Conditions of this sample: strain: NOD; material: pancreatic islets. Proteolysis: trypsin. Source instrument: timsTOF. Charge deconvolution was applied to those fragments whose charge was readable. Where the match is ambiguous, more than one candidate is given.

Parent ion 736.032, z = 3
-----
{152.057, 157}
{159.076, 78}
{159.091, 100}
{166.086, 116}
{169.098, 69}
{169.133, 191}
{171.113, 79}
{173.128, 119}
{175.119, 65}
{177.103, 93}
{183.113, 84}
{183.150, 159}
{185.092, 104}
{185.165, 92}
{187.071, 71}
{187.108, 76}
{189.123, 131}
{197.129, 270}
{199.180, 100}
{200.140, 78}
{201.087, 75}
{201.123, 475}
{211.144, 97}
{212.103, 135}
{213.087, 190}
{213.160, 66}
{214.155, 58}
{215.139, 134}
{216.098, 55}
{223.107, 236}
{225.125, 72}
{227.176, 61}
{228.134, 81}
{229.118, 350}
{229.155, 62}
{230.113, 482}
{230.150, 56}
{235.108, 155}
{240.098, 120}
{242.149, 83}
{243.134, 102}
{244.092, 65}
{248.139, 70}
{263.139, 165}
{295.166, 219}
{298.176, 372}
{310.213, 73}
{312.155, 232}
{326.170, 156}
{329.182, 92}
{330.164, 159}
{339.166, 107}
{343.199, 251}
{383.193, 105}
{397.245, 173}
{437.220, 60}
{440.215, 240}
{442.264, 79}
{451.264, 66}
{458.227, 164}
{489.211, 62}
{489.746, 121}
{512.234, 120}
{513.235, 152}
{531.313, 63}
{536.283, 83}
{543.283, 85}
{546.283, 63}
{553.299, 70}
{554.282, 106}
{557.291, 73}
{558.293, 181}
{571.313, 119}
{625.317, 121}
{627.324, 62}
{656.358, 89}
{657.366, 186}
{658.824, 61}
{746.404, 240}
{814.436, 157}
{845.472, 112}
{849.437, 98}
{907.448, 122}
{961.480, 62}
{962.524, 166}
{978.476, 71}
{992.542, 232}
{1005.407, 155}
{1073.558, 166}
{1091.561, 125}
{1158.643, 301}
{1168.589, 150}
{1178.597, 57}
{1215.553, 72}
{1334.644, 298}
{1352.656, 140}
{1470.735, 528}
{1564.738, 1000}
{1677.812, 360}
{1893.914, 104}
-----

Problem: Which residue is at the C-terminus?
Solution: L/I, that is, leucine or isoleucine.

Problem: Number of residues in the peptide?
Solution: A total of 20 residues.

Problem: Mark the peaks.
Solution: 173.13 [a2+], 183.11 [b2-H2O+], 201.12 [b2+], 295.17 [y2+], 312.16 [b6++], 326.17 [internal PDL], 451.26 [b4+], 489.75 [b9++], 546.28 [b10++], 907.45 [b8+], 978.48 [b9+], 1073.56 [b10-H2O+], 1091.56 [b10+], 1178.60 [b11+], 1334.64 [b13-H2O+], 1352.66 [b13+], 1564.74 [b15+], 1677.81 [b16+], 1893.91 [b18-H2O+]

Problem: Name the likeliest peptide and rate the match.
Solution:
  SLLHGDFHALSSSPDLFSYI, firm, 99%

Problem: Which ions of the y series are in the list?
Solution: y2.

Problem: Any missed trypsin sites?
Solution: There are none.

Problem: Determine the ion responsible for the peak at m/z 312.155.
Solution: The peak at m/z 312.155 is b6++: the first 6 residues (SLLHGD), charge 2+.